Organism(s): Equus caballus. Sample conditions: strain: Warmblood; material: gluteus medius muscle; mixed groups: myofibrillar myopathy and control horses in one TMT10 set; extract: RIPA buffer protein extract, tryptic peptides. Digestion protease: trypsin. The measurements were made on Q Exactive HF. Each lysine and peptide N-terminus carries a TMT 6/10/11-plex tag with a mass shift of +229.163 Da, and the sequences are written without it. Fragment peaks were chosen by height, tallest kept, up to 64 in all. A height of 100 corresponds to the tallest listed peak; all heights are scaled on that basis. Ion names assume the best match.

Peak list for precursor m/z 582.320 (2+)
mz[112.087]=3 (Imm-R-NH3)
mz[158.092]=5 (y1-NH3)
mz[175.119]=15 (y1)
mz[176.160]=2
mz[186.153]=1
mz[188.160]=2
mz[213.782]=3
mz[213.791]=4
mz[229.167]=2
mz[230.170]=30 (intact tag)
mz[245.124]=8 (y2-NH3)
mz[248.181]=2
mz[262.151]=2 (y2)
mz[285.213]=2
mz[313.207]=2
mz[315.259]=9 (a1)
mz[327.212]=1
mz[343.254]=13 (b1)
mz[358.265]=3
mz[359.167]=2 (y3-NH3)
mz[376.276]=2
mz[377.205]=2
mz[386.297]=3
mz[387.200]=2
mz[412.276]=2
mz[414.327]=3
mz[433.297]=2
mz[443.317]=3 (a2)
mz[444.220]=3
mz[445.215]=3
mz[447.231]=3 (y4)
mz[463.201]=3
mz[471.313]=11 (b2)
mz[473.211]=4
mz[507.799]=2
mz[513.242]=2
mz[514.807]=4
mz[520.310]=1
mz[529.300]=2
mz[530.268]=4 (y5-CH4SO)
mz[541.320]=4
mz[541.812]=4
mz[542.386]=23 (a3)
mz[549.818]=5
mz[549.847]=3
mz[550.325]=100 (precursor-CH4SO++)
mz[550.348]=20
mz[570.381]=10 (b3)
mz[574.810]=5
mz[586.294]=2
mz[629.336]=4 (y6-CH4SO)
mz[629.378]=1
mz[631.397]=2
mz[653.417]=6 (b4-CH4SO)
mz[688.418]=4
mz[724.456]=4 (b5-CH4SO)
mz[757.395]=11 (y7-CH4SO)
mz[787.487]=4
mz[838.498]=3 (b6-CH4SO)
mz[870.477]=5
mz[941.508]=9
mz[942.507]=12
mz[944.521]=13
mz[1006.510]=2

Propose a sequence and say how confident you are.
LQVM[Oxidation]ANSR - almost certain

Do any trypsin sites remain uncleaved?
It has none.